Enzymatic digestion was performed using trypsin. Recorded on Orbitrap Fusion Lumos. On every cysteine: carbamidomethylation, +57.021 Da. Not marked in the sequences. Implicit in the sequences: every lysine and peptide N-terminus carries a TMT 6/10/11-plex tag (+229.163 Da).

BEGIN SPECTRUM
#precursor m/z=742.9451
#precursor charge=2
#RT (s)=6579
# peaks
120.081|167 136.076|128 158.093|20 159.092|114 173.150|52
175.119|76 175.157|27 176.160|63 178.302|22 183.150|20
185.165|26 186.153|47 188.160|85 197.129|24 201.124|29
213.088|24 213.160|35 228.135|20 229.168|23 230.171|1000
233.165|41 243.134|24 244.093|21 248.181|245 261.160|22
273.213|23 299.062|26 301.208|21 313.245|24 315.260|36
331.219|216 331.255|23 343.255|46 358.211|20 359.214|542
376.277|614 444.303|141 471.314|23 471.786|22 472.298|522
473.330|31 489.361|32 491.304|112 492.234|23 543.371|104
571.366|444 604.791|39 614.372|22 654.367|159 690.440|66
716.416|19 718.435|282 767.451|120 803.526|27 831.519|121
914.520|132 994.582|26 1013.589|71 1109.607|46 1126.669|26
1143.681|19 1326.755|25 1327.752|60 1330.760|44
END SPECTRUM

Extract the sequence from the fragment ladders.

The uncharged mass of the precursor at m/z 742.9451 (2+) is 1483.876 Da.

The y ions, taken from the C-terminus, build up from water plus a proton (19.018):
y1 376.277: +357.259 = K(+229.16)
y2 491.304: +115.027 = D
y3 654.367: +163.063 = Y
y4 767.451: +113.084 = L/I
y5 914.520: +147.069 = F
y6 1013.589: +99.069 = V
y7 1126.669: +113.080 = L/I
Going from the last y ion to the whole peptide (MH+): 358.21 = E with the terminal +229.16

b series | from N-terminus | start H+ (1.007):
b1 359.214: +358.207 = E with the terminal +229.16
b2 472.298: +113.084 = L/I
b3 571.366: +99.068 = V
b4 718.435: +147.069 = F
b5 831.519: +113.084 = L/I
b6 994.582: +163.063 = Y
b7 1109.607: +115.025 = D
MH+ less water exceeds the last b ion by 357.27, corresponding to K(+229.16)

The matching sequence is ELVFLYDK, which has a calculated mass of 1483.869 Da. These steps cannot tell L from I.

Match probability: 99%
Fragment assignments:
- 120.08: immonium F
- 136.08: immonium Y
- 185.17: internal-LV-CO
- 213.16: internal-LV
- 230.17: intact tag
- 233.17: internal-FL-CO
- 261.16: internal-FL
- 331.22: a1
- 359.21: b1
- 376.28: y1
- 444.30: a2
- 472.30: b2
- 491.30: y2
- 543.37: a3
- 571.37: b3
- 654.37: y3
- 690.44: a4
- 718.44: b4
- 767.45: y4
- 803.53: a5
- 831.52: b5
- 914.52: y5
- 994.58: b6
- 1013.59: y6
- 1109.61: b7
- 1126.67: y7